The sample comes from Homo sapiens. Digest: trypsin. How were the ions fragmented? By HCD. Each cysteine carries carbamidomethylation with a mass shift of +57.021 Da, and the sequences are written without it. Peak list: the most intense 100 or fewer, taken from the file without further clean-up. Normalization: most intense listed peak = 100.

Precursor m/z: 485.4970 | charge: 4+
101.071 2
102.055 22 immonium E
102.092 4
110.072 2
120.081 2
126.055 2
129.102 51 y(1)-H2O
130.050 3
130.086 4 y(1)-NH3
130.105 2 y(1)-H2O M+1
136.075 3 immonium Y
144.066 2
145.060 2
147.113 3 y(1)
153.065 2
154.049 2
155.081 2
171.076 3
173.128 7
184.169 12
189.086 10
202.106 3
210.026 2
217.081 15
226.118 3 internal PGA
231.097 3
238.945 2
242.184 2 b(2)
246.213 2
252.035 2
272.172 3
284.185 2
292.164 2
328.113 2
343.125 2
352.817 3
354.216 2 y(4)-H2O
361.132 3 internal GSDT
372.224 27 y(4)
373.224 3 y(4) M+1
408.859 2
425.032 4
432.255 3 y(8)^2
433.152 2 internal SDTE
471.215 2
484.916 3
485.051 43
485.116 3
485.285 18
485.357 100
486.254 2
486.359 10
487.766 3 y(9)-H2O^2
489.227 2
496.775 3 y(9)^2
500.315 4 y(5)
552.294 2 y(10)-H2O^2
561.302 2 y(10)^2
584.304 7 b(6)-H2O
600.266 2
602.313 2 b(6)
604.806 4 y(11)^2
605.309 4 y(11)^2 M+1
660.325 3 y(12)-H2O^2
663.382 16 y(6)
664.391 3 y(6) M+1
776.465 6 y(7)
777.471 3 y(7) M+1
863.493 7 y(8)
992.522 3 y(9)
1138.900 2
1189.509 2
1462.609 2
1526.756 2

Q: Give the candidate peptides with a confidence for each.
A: IKGSDTESEESLYKPGAK (near certain, 99%)

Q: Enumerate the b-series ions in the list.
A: b2 and b6.

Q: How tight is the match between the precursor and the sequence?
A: Error +0.4 ppm vs. calculated m/z 485.4968.

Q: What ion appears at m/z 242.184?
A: m/z 242.184 represents b(2), namely the first 2 residues (IK), charge 1+.

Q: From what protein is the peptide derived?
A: Cylicin-1 (CYLC1, P35663), residues 538 to 555.